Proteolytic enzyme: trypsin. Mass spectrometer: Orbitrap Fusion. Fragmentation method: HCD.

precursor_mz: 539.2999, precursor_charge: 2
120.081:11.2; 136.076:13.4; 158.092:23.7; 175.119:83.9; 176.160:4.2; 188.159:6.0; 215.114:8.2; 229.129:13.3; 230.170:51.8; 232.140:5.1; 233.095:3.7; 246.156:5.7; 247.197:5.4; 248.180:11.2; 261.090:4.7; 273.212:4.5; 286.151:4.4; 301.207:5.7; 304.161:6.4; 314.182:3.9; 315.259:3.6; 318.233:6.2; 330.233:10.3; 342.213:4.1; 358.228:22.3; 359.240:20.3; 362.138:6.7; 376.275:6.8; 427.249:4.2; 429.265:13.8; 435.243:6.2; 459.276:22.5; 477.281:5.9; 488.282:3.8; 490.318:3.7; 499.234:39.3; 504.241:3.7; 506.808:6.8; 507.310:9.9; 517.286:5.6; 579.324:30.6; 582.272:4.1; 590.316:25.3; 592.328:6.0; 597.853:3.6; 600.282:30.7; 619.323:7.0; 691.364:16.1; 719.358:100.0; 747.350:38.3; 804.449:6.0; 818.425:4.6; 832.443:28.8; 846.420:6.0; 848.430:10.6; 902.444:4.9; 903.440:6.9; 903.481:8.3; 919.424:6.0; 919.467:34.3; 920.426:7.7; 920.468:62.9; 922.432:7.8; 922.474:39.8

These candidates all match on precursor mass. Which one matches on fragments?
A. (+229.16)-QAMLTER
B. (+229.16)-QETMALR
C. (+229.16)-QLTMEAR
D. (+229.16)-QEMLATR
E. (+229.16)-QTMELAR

The answer is E, (+229.16)-QTMELAR.

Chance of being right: 0.99
Ion assignments: 158.092 is y1-NH3; 175.119 is y1; 229.129 is y2-NH3; 230.170 is cleaved tag; 246.156 is y2; 330.233 is a1; 342.213 is y3-NH3; 358.228 is b1; 359.240 is y3; 362.138 is int TME; 459.276 is b2; 488.282 is y4; 590.316 is b3; 619.323 is y5; 691.364 is a4; 719.358 is b4; 804.449 is a5; 832.443 is b5; 903.481 is b6